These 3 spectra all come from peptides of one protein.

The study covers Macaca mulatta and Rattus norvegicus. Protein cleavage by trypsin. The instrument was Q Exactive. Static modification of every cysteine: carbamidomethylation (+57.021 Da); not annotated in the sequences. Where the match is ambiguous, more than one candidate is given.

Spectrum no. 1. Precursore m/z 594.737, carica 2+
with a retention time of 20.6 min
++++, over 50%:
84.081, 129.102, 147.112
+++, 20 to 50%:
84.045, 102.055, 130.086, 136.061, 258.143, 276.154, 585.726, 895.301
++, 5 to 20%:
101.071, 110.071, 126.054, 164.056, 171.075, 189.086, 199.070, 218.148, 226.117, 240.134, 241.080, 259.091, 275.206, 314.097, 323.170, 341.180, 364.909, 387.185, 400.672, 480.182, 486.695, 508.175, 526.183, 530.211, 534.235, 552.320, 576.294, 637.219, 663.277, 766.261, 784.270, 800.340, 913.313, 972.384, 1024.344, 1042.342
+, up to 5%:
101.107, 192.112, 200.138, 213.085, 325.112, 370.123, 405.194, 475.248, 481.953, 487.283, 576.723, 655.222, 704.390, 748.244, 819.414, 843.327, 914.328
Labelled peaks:
147.112	y1 +K
276.154	y2 +E
405.194	y3 +E
534.235	y4 +E
663.277	y5 +E
800.340	y6 +H
400.672	y6^2
972.384	y8 +GD
486.695	y8^2
530.211	y9^2 +S
526.183	b5
655.222	b6 +E
784.270	b7 +E
913.313	b8 +E
1042.342	b9 +E
129.102	y1-H2O
130.086	y1-NH3
258.143	y2-H2O
387.185	y3-H2O
199.070	b2-H2O
508.175	b5-H2O
637.219	b6-H2O
766.261	b7-H2O
895.301	b8-H2O
1024.344	b9-H2O
102.055	a1
189.086	a2
585.726	precursor-H2O^2
241.080	EE-H2O internal
259.091	EE internal
84.045	E-H2O immonium
84.081	K-NH3 immonium
101.107	K immonium
110.071	H immonium
Peptide: ESGDHEEEEK (0.99)

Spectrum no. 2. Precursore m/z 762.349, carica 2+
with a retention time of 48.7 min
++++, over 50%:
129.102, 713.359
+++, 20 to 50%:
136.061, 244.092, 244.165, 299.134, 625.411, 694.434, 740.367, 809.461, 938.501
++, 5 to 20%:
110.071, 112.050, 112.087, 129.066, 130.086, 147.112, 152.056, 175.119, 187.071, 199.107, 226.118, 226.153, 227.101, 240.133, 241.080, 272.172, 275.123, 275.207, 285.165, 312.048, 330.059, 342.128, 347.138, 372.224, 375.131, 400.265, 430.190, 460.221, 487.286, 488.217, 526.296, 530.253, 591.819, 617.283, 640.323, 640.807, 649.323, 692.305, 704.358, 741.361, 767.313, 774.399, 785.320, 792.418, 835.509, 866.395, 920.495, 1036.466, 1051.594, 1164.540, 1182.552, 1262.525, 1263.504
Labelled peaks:
147.112	y1 +K
244.165	y2 +P
400.265	y3 +R
625.411	y5 +PK
792.418	y6 +S[Phospho]
1036.466	y8 +ED
640.807	y10^2 +ML
129.066	b2 +AG
244.092	b3 +D
375.131	b4 +M
488.217	b5 +L
129.102	y1-H2O
130.086	y1-NH3
226.153	y2-H2O
694.434	y6-H3PO4
774.399	y6-H2O
809.461	y7-H3PO4
938.501	y8-H3PO4
1051.594	y9-H3PO4
526.296	y9-H3PO4^2
591.819	y10-H3PO4^2
649.323	y11-H3PO4^2
1182.552	b11-H3PO4
1262.525	b11-H2O
1263.504	b11-NH3
347.138	a4
460.221	a5
713.359	precursor-H3PO4^2
112.087	R-NH3 immonium
Peptide: AGDMLEDS[Phospho]PKRPK (0.99)

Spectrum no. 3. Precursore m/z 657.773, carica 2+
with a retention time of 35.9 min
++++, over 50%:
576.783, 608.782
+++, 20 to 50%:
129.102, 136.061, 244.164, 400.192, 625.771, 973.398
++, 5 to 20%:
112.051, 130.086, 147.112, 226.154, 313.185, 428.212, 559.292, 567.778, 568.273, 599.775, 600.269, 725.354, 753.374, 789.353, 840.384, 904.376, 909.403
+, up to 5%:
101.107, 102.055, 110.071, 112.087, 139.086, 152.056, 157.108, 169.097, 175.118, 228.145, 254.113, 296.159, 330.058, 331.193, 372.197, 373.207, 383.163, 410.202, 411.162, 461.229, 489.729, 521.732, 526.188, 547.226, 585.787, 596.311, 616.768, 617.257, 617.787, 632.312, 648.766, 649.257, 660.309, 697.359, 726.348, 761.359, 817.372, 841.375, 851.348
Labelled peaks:
147.112	y1 +K
244.164	y2 +P
411.162	y3 +S[Phospho]
526.188	y4 +D
228.145	b2 +RA
400.192	b4 +GD
547.226	b5 +M[Oxidation]
660.309	b6 +L
789.353	b7 +E
904.376	b8 +D
129.102	y1-H2O
130.086	y1-NH3
226.154	y2-H2O
313.185	y3-H3PO4
428.212	y4-H3PO4
817.372	y7-H3PO4
851.348	y7-CH4SO
383.163	b4-NH3
596.311	b6-CH4SO
725.354	b7-CH4SO
840.384	b8-CH4SO
973.398	b9-H3PO4
372.197	a4
632.312	a6
761.359	a7
608.782	precursor-H3PO4^2
625.771	precursor-CH4SO^2
648.766	precursor-H2O^2
649.257	precursor-NH3^2
101.107	K immonium
102.055	E immonium
112.087	R-NH3 immonium
Peptide: RAGDM[Oxidation]LEDS[Phospho]PK (0.99)

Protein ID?
Hepatoma-derived growth factor (Hdgf, Q8VHK7, Rattus norvegicus).

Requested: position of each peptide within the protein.
RAGDMLEDSPK (157-167), AGDMLEDSPKRPK (158-170), ESGDHEEEEK (171-180).

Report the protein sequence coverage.
The sequence coverage is 24 of 237 residues, equal to 10%.